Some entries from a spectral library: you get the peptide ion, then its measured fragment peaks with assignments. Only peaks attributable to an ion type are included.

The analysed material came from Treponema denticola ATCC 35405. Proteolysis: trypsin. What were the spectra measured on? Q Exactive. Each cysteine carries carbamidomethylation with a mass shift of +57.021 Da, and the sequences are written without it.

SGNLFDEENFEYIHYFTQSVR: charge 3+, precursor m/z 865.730
120.08 58% immonium F
136.08 30% immonium Y
145.06 34% b2
172.07 12% internal GN
175.12 25% y1
200.14 26% internal NL-CO
217.08 9% internal DE-CO
228.13 11% internal NL
231.11 9% a3
234.12 8% internal NF-CO
235.11 13% internal FD-CO
244.09 9% internal EN
245.08 20% internal DE
259.10 100% b3
262.12 13% internal NF
263.10 16% internal FD
273.13 6% internal HY-CO
277.12 13% internal FE
285.16 6% internal GNL
301.13 10% internal HY
344.19 17% y3-NH3
361.22 10% y3
372.19 15% b4
374.12 12% internal DEE
391.16 13% internal ENF
392.14 8% internal FDE
414.21 7% internal YIH
488.16 6% internal DEEN
489.28 7% y4
519.26 19% b5
590.33 19% y5
737.39 42% y6
900.46 59% y7
1020.49 6% y8-NH3
1037.52 81% y8
1150.60 30% y9
1313.66 25% y10
1442.71 18% y11
1589.77 6% y12
1703.82 5% y13
Probability: 99%

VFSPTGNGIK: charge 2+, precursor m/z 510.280
120.08 100% immonium F
129.10 41% y1-H2O
130.09 20% y1-NH3
131.08 11% internal TG-CO
143.12 3% internal GI-CO
147.11 26% y1
157.10 7% internal SP-CO
159.08 18% internal TG
171.11 5% internal GI
172.07 3% internal GN
185.09 5% internal SP
199.11 3% internal PT
207.11 5% internal FS-CO
219.15 59% a2
229.09 3% internal GNG
235.11 6% internal FS
247.14 19% b2
260.20 5% y2
317.22 8% y3
330.14 3% internal TGNG
343.70 12% y7 2+
370.17 4% internal PTGN
427.19 4% internal PTGNG
488.28 14% y5
540.28 4% internal PTGNGI
571.32 3% y6-H2O
589.33 19% y6
668.37 3% y7-H2O
669.36 3% y7-NH3
686.38 21% y7
755.40 3% y8-H2O
756.39 4% y8-NH3
773.41 22% y8
920.48 4% y9
Probability: 99%

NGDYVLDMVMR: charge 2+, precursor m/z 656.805
136.08 99% immonium Y
144.08 13% a2
155.05 28% b2-NH3
158.09 12% y1-NH3
172.07 87% b2
175.12 57% y1
185.16 27% internal VL-CO
201.12 8% internal LD-CO
203.12 9% internal MV-CO
213.16 7% internal VL
229.12 11% internal LD
231.12 12% internal MV
235.14 16% internal YV-CO
247.07 12% internal DM
251.10 11% internal DY-CO
263.14 7% internal YV
269.09 17% b3-H2O
270.07 31% b3-NH3
279.10 8% internal DY
287.10 73% b3
289.13 27% y2-NH3
306.16 12% y2
328.19 13% internal VLD
336.12 7% internal GDY
346.14 12% internal DMV
360.16 19% internal LDM
388.20 9% y3-NH3
405.23 14% y3
422.17 7% a4
450.16 9% b4
459.23 10% internal VLDM
536.27 97% y4
651.30 45% y5
764.38 100% y6
863.45 53% y7
1026.51 36% y8
1141.54 9% y9
Probability: 99%

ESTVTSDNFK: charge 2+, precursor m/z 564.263
120.08 16% immonium F
129.10 100% y1-H2O
130.09 40% y1-NH3
147.11 59% y1
189.09 29% a2
199.07 27% b2-H2O
217.08 14% b2
294.18 30% y2
300.12 25% b3-H2O
390.21 13% y3-H2O
391.20 15% y3-NH3
408.23 29% y3
418.15 13% internal TSDN
523.25 17% y4
610.28 37% y5
711.33 83% y6
810.40 19% y7
Probability: 99%